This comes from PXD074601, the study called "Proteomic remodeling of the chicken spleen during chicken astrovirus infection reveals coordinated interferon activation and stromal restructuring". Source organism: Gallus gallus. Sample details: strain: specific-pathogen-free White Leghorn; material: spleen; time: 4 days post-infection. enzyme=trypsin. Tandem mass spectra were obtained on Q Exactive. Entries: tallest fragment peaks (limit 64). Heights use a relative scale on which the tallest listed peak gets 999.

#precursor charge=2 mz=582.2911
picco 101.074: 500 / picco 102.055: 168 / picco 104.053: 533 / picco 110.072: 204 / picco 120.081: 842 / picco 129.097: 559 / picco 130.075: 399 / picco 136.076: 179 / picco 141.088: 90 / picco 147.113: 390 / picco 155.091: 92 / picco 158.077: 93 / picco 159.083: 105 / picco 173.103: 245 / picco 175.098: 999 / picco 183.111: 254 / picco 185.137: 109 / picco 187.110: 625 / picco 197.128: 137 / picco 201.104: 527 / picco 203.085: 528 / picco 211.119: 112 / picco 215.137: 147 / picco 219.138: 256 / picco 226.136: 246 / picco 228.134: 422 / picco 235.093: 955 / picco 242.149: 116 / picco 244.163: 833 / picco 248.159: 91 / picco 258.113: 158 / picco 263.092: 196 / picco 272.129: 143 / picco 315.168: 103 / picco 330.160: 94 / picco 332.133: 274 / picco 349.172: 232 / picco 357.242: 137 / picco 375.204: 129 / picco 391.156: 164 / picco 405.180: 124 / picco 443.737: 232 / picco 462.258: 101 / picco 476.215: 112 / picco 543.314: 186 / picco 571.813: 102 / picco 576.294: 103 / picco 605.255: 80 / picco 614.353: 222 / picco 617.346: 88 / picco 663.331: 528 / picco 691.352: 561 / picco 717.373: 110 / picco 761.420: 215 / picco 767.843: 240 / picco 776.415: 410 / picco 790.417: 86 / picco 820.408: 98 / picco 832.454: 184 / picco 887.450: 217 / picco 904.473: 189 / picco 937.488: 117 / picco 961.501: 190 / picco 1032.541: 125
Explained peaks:
mz,ion
147.113,y(1)
244.163,y(2)
543.314,y(5)
614.353,y(6)
761.420,y(7)
832.454,y(8)
961.501,y(9)
1032.541,y(10)
203.085,b(2)
332.133,b(3)
405.180,internal FAGE
102.055,imm E
104.053,imm M
120.081,imm F
Ranking:
1. MAEAFAGEIPK, probability 99%
Theoretical neutral mass: 1162.5692 Da
Mass error: -1.4 ppm
Matched intensity: 28%
Neutral mass: 1162.568 Da
Stretches of unproven order: G7-I9